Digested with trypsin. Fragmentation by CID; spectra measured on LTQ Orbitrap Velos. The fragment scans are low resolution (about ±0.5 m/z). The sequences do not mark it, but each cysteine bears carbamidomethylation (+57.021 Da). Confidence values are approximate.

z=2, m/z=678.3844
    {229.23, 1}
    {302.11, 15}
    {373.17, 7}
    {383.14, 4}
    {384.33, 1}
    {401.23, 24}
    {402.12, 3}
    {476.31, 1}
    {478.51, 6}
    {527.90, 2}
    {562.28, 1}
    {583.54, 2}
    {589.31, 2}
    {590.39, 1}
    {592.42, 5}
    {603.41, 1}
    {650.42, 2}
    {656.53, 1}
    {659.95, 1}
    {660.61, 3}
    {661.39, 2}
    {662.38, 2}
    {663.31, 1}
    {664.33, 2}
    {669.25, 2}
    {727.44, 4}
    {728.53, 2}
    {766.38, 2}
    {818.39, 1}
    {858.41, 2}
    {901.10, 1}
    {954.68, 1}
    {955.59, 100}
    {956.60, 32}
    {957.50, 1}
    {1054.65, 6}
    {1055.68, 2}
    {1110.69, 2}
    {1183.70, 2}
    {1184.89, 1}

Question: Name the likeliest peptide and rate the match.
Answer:
  TAEVPMPLASLVK | almost certain, 99%

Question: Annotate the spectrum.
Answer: {"y7": 727.44, "y9": 955.59, "y9²⁺": 478.51, "y10": 1054.65, "y10²⁺": 527.90, "y11": 1183.70, "y11²⁺": 592.42, "b3": 302.11, "b4": 401.23, "b4-H2O": 383.14, "a4": 373.17, "b4-H2O iso1": 384.33, "b4 iso1": 402.12, "y7 iso1": 728.53, "y9 iso1": 956.60, "y10 iso1": 1055.68, "y11 iso1": 1184.89}